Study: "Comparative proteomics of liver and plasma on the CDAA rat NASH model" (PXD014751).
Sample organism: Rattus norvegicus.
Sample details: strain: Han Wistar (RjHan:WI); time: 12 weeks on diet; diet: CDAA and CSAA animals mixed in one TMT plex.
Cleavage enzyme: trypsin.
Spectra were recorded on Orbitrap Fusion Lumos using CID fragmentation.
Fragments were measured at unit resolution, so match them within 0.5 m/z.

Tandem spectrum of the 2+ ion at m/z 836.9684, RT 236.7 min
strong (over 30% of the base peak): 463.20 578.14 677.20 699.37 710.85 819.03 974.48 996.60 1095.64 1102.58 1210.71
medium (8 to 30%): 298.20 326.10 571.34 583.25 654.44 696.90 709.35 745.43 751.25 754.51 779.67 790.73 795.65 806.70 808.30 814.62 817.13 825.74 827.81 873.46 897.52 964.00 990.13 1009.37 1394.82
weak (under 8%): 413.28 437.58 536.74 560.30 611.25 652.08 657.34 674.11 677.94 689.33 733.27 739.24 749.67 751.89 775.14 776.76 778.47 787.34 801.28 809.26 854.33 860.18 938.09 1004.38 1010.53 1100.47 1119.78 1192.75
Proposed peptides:
1. [TMT6plex]-EIVQPTVVDPISF, probability 99%
Elemental formula: C75[13C]4H126N15[15N]O23; Calculated monoisotopic mass: 1671.9286 Da; Precursor error: -3.8 ppm; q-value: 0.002; Specificity: one end was not made by the enzyme; Residues the ladder does not order: E1-V3, P5-T6, P10-F13
Identified fragments:
y4 463.20
y5 578.14
y6 677.20
y9 974.48
y10 1102.58
b3 571.34
b4 699.37
b6 897.52
b7 996.60
b8 1095.64
b9 1210.71
y5-H2O 560.30
b5-H2O 778.47
b9-H2O 1192.75
precursor-H2O++ 827.81